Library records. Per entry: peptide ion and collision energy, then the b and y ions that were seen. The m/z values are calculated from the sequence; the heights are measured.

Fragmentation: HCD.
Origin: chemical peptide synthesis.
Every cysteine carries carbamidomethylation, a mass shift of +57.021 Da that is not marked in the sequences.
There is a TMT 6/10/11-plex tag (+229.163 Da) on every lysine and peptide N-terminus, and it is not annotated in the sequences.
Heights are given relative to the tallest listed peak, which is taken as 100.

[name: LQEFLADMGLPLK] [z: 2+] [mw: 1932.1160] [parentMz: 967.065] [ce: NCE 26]
peak_mz	Relative (%)	Ion
586.413	100	y3
887.559	49	y6
1046.572	47	b7
1347.718	47	b10
376.276	27	y1
860.508	23	b5
756.518	20	y5
343.254	19	b1
600.355	19	b3
931.545	19	b6
1073.623	18	y8
747.424	17	b4
1002.586	16	y7
1177.612	13	b8
1234.634	13	b9
471.313	11	b2
1333.775	11	y10
1186.707	10	y9
699.497	6	y4
1557.855	6	b12
1590.876	6	y12
1462.818	5	y11
489.360	2	y2
795.942	1	y12++

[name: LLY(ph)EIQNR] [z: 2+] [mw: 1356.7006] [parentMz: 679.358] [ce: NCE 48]
peak_mz	Relative (%)	Ion
343.254	100	b1
175.119	85	y1
456.338	80	b2
699.368	36	b3
828.411	30	b4
289.162	29	y2
530.305	27	y4
417.220	20	y3
659.347	6	y5
902.377	3	y6
941.495	3	b5
1015.461	3	y7

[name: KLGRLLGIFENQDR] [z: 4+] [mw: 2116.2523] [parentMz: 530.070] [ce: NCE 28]
peak_mz	Relative (%)	Ion
648.387	100	b13+++
175.119	63	y1
529.345	49	b10+++
486.330	28	b9+++
532.247	21	y4
567.359	18	b11+++
437.308	17	b8+++
661.290	16	y5
808.358	12	y6
404.683	9	y6++
610.045	9	b12+++
598.916	8	b7++
399.613	7	b7+++
294.218	6	b1++
305.216	6	b4+++
728.992	6	b9++
850.535	6	b11++
793.513	5	b10++
418.204	4	y3
290.146	3	y2
350.760	3	b2++

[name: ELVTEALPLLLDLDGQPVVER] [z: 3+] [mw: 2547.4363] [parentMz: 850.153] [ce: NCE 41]
peak_mz	Relative (%)	Ion
872.493	100	b6
801.456	69	b5
784.431	58	y7
985.577	50	b7
599.351	36	y5
571.365	34	b3
175.119	25	y1
472.297	24	b2
672.413	19	b4
899.458	18	y8
1012.542	18	y9
1127.569	17	y10
359.213	15	b1
874.501	13	y16++
304.162	11	y2
1240.653	11	y11
403.230	8	y3
392.719	7	y7++
1353.737	4	y12
727.410	3	y6
1195.714	3	b9
1563.874	3	y14
502.298	1	y4
1466.821	1	y13

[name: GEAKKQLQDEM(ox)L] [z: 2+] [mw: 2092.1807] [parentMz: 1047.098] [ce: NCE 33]
peak_mz	Relative (%)	Ion
843.511	100	b9++
908.033	39	b10++
785.998	23	b8++
665.427	14	b6++
721.969	14	b7++
981.550	13	b11++
416.234	6	b2
844.529	5	b4
839.484	3	y10++
1201.787	3	b5
487.271	2	b3
904.005	2	y11++
1329.846	2	b6
1442.930	2	b7
287.192	1	b1
1249.666	1	y8

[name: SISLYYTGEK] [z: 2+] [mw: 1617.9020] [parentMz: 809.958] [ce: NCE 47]
peak_mz	Relative (%)	Ion
317.202	100	b1
517.318	83	b3
430.286	43	b2
630.402	25	b4
376.276	22	y1
562.340	10	y3
663.387	9	y4
793.466	9	b5
505.318	4	y2
826.451	4	y5
956.529	2	b6
989.514	1	y6

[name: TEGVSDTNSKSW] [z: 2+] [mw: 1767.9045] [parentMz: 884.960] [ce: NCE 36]
peak_mz	Relative (%)	Ion
818.409	100	b6
460.260	74	b2
951.510	65	y6
517.282	64	b3
616.350	53	b4
331.218	52	b1
739.399	41	b10++
1153.569	40	y8
782.915	34	b11++
1309.659	33	y10
736.419	32	y4
649.387	29	y3
1033.500	24	b8
703.382	21	b5
850.462	21	y5
1438.701	20	y11
1066.537	17	y7
1120.532	15	b9
919.457	13	b7
1252.637	10	y9
292.129	2	y2
205.097	1	y1

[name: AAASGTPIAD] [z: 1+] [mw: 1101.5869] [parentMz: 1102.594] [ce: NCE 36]
peak_mz	Relative (%)	Ion
372.244	100	b2
587.335	99	b5
688.383	95	b6
443.282	88	b3
301.207	68	b1
530.314	62	b4
415.219	22	y4
898.520	15	b8
969.557	6	b9
785.435	4	b7
205.082	2	y2
318.166	2	y3
516.266	2	y5

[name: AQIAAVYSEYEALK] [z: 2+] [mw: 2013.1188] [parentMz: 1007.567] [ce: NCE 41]
peak_mz	Relative (%)	Ion
429.266	100	b2
301.207	55	b1
376.276	50	y1
684.424	47	b5
613.387	46	b4
542.350	36	b3
560.397	20	y3
783.493	20	b6
489.360	18	y2
689.440	6	y4
852.503	5	y5
946.556	5	b7
1068.578	3	y7
1231.641	3	y8
981.545	2	y6
1033.588	2	b8
1162.631	2	b9

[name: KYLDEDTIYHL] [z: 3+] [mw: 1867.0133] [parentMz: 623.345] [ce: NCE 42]
peak_mz	Relative (%)	Ion
611.840	100	b6++
662.363	36	b7++
489.805	31	b4++
269.161	30	y2
554.326	9	b5++
375.749	5	b2++
432.291	5	b3++
718.906	5	b8++
1222.672	4	b6
294.218	3	b1++
432.224	3	y3
1323.720	2	b7
750.491	1	b2

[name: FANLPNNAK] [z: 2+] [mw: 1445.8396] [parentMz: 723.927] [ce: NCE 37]
peak_mz	Relative (%)	Ion
772.456	100	b5
562.319	92	b3
675.403	53	b4
377.239	32	b1
448.276	28	b2
376.276	26	y1
447.313	14	y2
561.356	12	y3
885.536	12	y6
1070.616	12	y8
999.578	9	y7
1000.541	9	b7
886.498	7	b6
1071.578	7	b8
386.729	2	y5++

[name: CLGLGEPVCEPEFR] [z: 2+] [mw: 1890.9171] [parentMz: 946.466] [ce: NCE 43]
peak_mz	Relative (%)	Ion
390.201	100	b1
322.187	76	y2
548.283	64	y4
560.306	55	b3
175.119	48	y1
859.455	33	b6
503.285	28	b2
730.412	28	b5
673.390	23	b4
1033.477	20	y8
677.325	5	y5
1219.541	5	y10
837.356	4	y6
956.507	3	b7
1055.576	3	b8
1389.647	3	y12
451.230	2	y3
1332.625	2	y11
1502.731	2	y13
936.424	1	y7

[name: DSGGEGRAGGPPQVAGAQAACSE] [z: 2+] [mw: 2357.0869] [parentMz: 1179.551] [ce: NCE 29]
peak_mz	Relative (%)	Ion
911.456	100	b18++
946.974	92	b19++
982.493	92	b20++
345.197	80	b1
1062.508	63	b21++
1106.024	43	b22++
675.315	38	b5
1073.517	27	b10
847.426	26	b17++
395.123	25	y3
1285.584	25	y13
783.397	22	b15++
864.352	19	y9
747.879	18	b14++
1494.750	17	b14
432.229	16	b2
1565.787	15	b15
793.315	12	y8
888.437	12	b7
665.256	11	y6
1395.681	11	b13
1683.787	11	y18
537.197	9	y5
698.344	9	b13++
811.908	9	b16++
1016.496	9	b9
1693.846	8	b17
466.160	7	y4
959.474	7	b8
546.272	6	b4
963.420	6	y10
489.251	5	b3
235.092	4	y2
1622.808	4	b16
732.336	3	b6
736.293	3	y7